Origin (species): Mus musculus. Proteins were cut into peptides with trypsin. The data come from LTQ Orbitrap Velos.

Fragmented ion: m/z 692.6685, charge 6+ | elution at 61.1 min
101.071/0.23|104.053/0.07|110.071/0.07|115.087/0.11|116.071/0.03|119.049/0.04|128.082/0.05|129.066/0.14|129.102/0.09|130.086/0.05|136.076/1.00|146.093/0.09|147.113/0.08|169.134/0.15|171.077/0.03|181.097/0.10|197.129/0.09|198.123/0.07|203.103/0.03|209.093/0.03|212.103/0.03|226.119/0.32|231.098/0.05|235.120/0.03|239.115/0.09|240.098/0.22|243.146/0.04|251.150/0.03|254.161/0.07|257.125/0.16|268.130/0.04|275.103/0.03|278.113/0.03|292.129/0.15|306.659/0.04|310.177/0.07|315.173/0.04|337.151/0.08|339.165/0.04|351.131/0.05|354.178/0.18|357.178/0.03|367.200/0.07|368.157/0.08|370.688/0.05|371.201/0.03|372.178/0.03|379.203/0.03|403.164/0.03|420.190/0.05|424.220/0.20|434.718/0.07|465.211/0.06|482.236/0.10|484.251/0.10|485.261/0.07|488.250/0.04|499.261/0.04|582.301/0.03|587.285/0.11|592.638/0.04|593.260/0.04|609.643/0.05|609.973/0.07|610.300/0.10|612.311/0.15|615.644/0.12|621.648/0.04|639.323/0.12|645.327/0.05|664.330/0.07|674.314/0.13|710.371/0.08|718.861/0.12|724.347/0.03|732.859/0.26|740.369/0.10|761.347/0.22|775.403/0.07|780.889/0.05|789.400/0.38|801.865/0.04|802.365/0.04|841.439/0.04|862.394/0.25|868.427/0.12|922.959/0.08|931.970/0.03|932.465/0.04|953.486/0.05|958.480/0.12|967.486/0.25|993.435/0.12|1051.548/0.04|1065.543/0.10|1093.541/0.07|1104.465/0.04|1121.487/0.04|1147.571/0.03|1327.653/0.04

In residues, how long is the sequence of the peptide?
The peptide has 36 residues.

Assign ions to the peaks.
101.071: Q immonium; 104.053: M immonium; 110.071: H immonium; 129.102: y1-H2O+; 130.086: y1-NH3+; 136.076: Y immonium; 147.113: y1+; 169.134: internal-PV-CO; 197.129: internal-PV; 198.123: internal-QP-CO; 203.103: internal-TE-CO; 226.119: internal-QP; 231.098: internal-TE; 235.120: internal-PH; 251.150: internal-HI; 254.161: b2+; 257.125: internal-QQ; 278.113: internal-YGG; 292.129: internal-YQ; 306.659: b5++; 310.177: y2+; 354.178: internal-QQP; 357.178: internal-PTSA; 367.200: y3+; 370.688: b6++; 372.178: internal-PHH; 420.190: internal-YQQ; 424.220: y4+; 434.718: b7++; 482.236: internal-QQQP; 484.251: b4+; 485.261: internal-PHHI; 488.250: internal-PVYQ; 587.285: y5+; 592.638: b15+++; 612.311: b5+; 621.648: b16+++; 645.327: b17+++; 664.330: b11++; 674.314: y6+; 710.371: internal-PQPHHI; 724.347: b12-NH3++; 732.859: b12++; 740.369: b6+; 761.347: y7+; 780.889: b13-NH3++; 789.400: b13++; 801.865: y14++; 802.365: y14++ isotope; 862.394: y8+; 868.427: b7+; 922.959: b16-H2O++; 931.970: b16++; 932.465: b16++ isotope; 958.480: b17-H2O++; 967.486: b17++; 993.435: y9+; 1065.543: b19++; 1093.541: b9+; 1104.465: y10-NH3+; 1121.487: y10+; 1327.653: b11+

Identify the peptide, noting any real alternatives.
RPTEQQQPQPHHIPTSAPVYQQPQQQQMTSSYGGYK
Match probability: 99%

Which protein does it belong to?
LIM and SH3 domain protein 1 (Lasp1, Q61792), residues 154 to 189.